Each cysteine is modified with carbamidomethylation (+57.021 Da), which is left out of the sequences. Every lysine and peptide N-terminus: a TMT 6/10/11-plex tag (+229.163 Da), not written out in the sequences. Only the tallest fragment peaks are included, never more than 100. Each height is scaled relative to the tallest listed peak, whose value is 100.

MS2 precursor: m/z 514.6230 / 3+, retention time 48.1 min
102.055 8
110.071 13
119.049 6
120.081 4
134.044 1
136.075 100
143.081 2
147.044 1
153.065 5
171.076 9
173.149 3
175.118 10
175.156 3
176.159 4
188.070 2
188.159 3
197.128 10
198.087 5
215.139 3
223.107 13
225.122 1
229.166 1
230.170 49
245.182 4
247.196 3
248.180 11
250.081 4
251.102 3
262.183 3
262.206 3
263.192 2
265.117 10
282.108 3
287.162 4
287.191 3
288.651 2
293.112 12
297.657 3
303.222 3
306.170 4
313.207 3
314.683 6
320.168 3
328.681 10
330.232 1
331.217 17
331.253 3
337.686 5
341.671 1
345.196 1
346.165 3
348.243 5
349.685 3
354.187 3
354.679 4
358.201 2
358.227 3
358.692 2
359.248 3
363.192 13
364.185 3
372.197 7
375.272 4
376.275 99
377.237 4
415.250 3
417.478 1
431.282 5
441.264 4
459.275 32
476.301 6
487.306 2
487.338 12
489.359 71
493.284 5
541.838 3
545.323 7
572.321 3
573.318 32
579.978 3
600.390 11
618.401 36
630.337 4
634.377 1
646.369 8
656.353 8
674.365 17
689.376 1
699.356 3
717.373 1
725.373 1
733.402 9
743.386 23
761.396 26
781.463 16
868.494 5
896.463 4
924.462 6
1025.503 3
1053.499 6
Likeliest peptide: TQNTSYEIK
Assignment confidence: near certain, 99%
Modifications: only the fixed ones
Elemental formula: C62[13C]8H114N14[15N]2O22
Theoretical neutral mass: 1540.8503 Da
Precursor mass error: -2.0 ppm
Explained intensity: 70%
Backbone bonds with an ion: 8 of 8
Residues whose order the peaks leave open: none
Peak identities: 376.275 -> y1+, 489.359 -> y2+, 245.182 -> y2++, 618.401 -> y3+, 781.463 -> y4+, 868.494 -> y5+, 331.217 -> b1+, 459.275 -> b2+, 573.318 -> b3+, 674.365 -> b4+, 761.396 -> b5+, 924.462 -> b6+, 1053.499 -> b7+, 359.248 -> y1-NH3+, 600.390 -> y3-H2O+, 441.264 -> b2-H2O+, 656.353 -> b4-H2O+, 743.386 -> b5-H2O+, 303.222 -> a1+, 431.282 -> a2+, 545.323 -> a3+, 646.369 -> a4+, 733.402 -> a5+, 896.463 -> a6+, 1025.503 -> a7+, 223.107 -> internal SY-CO, 251.102 -> internal SY, 265.117 -> internal YE-CO, 293.112 -> internal YE, 102.055 -> E immonium, 136.075 -> Y immonium, 230.170 -> tag ion

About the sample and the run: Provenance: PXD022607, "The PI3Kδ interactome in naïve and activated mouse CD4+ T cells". Organism of origin: Mus musculus. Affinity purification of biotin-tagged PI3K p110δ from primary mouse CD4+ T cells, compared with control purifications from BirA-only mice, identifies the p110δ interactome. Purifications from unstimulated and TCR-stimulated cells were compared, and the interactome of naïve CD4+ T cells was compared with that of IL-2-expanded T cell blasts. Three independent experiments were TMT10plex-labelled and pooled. Conditions of this sample: material: CD4+ T cell blasts; extract: streptavidin affinity purification; mixed: p110δ-AviTag vs control pull-down, unstimulated vs TCR-stimulated. Digestion: trypsin. Instrument: Q Exactive Plus; fragmentation: HCD.